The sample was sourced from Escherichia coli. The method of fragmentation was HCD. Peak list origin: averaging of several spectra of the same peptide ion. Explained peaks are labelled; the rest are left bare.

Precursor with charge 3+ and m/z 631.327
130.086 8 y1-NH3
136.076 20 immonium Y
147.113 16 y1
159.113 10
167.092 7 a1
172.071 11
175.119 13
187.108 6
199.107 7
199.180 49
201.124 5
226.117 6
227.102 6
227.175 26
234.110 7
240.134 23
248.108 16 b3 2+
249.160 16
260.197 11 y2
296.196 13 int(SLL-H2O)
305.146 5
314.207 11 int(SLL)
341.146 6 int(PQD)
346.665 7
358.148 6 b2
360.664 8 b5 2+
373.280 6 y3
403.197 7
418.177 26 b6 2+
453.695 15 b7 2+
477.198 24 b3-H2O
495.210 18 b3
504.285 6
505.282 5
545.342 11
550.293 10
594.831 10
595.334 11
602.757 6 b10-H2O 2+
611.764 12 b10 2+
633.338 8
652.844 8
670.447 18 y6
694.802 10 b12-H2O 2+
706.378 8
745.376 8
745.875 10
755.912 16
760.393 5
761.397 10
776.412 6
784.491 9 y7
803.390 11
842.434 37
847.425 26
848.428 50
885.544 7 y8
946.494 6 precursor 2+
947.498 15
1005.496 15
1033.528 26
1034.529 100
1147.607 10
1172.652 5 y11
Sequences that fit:
1) H[Carbamidomethyl]YHPQDATTNPSLLLK (60%)
2) [Carbamidomethyl]-HYHPQDATTNPSLLLK (30%)
3) HYH[Carbamidomethyl]PQDATTNPSLLLK (10%)
These differ only in where the modification sits.
Species: Escherichia coli